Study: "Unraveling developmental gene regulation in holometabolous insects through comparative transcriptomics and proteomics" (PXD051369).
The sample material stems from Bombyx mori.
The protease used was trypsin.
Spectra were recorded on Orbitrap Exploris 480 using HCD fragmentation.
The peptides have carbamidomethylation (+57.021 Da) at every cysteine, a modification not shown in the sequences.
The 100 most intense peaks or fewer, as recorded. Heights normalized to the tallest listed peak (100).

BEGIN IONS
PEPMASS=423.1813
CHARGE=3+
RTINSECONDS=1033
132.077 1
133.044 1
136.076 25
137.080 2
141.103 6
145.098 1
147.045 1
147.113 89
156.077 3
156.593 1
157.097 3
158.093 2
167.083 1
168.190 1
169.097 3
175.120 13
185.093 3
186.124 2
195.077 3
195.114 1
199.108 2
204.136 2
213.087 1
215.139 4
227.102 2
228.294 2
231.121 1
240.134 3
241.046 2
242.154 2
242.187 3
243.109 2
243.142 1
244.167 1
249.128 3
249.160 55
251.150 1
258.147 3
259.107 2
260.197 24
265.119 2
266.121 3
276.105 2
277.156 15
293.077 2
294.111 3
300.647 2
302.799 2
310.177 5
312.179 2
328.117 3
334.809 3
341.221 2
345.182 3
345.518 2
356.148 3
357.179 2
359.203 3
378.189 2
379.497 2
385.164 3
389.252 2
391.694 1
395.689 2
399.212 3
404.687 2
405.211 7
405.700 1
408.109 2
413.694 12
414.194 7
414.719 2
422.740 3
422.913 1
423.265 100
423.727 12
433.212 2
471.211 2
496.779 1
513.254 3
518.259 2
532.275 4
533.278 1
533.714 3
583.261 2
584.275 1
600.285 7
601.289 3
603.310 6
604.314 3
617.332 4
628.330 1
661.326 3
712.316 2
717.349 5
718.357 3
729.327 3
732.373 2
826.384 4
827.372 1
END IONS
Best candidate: NPDDPESNSHR [90%]
Calculated mass: 1266.5225 Da | Bond coverage: 8 of 10 | Measured neutral mass: 1266.522 Da | Order not fixed by the main ion series: N1-D3
Matched peaks:
156.593,y2++
158.093,y1-NH3
175.120,y1
195.077,b2-NH3
300.647,y5++
312.179,y2
399.212,y3
404.687,y7-H2O++
413.694,y7++
414.194,y7++ 13C
471.211,y8++
513.254,y4
583.261,y5-NH3
600.285,y5
601.289,y5 13C
729.327,y6
826.384,y7